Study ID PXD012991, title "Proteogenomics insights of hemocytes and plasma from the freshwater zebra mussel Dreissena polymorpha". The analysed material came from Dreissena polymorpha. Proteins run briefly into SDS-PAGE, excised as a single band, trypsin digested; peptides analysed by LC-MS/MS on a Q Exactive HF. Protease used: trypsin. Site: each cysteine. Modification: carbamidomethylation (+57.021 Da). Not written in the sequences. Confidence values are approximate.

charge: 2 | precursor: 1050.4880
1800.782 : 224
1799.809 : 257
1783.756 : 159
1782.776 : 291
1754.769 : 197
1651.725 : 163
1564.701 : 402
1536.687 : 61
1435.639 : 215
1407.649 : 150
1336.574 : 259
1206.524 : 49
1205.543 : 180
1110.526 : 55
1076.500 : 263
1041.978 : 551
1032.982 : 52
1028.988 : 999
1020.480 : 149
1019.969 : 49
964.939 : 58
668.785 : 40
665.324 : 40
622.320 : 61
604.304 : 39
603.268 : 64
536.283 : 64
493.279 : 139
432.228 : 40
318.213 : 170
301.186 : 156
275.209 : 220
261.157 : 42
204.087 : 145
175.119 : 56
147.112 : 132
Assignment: LAEQAERYDEMVESMK(+43.01)K 90%
Modified residues: carbamylation on K16
Elemental formula: C87H142N24O32S2
Calculated mass: 2098.9663 Da
Precursor error: -2.3 ppm
Backbone bonds with an ion: 8 of 16
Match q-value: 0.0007
Protein: 14-3-3 protein epsilon (DPMN_015430, A0A9D4NB14)
Observed mass: 2098.961 Da
Order taken from the database: L1-D9
Fragment matches:
147.112 → y1
301.186 → y2-NH3
318.213 → y2
432.228 → y3-NH3
536.283 → y4
603.268 → b10++
665.324 → y5
668.785 → b11++
1041.978 → precursor-NH3++
1076.500 → b9
1205.543 → b10
1336.574 → b11
1407.649 → a12
1435.639 → b12
1536.687 → a13
1564.701 → b13
1651.725 → b14
1754.769 → a15
1782.776 → b15